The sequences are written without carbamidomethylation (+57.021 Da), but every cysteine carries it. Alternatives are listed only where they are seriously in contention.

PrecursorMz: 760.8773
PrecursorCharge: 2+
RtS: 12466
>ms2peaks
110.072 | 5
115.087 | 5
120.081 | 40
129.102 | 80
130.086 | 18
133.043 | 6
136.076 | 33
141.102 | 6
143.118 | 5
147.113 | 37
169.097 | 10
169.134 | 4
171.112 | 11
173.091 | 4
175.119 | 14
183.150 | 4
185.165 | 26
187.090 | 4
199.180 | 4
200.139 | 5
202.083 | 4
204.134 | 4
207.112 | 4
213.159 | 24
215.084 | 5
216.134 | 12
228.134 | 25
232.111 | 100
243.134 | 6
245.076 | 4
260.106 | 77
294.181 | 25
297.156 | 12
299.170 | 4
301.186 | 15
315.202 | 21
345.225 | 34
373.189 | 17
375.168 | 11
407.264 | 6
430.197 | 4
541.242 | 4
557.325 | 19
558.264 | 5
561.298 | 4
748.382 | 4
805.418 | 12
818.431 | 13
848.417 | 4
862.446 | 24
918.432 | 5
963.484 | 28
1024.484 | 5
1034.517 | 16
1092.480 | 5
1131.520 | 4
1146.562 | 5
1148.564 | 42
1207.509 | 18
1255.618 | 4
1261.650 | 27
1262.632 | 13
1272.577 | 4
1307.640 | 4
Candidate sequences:
1. CVINATGPFTDGIR (confidence 99%)
Modified residues: only the fixed ones; Calculated monoisotopic mass: 1519.7453 Da; Precursor mass error: -3.5 ppm; Matched intensity: 55%; Protein: glycerol-3-phosphate dehydrogenase (TRIADDRAFT_64277, B3S890); Residues the ladder does not order: C1-V2, P8-F9, T10-D11, G12-I13
Peak labels:
m/z 120.081: immonium F
m/z 133.043: a1
m/z 143.118: GI-CO internal
m/z 171.112: GI internal
m/z 173.091: AT internal
m/z 175.119: y1
m/z 185.165: VI-CO internal
m/z 200.139: IN-CO internal
m/z 213.159: VI internal
m/z 228.134: IN internal
m/z 232.111: a2
m/z 260.106: b2
m/z 299.170: INA internal
m/z 345.225: y3
m/z 373.189: b3
m/z 541.242: b5-NH3
m/z 558.264: b5
m/z 561.298: y5
m/z 805.418: y7
m/z 862.446: y8
m/z 963.484: y9
m/z 1034.517: y10
m/z 1148.564: y11
m/z 1261.650: y12

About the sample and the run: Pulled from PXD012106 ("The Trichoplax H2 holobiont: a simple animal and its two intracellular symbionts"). In terms of species, the sample is from Trichoplax sp. H2. Conditions of this sample: material: whole animals. Proteins were digested with trypsin. For these measurements the instrument was Q Exactive and fragmentation was done by HCD.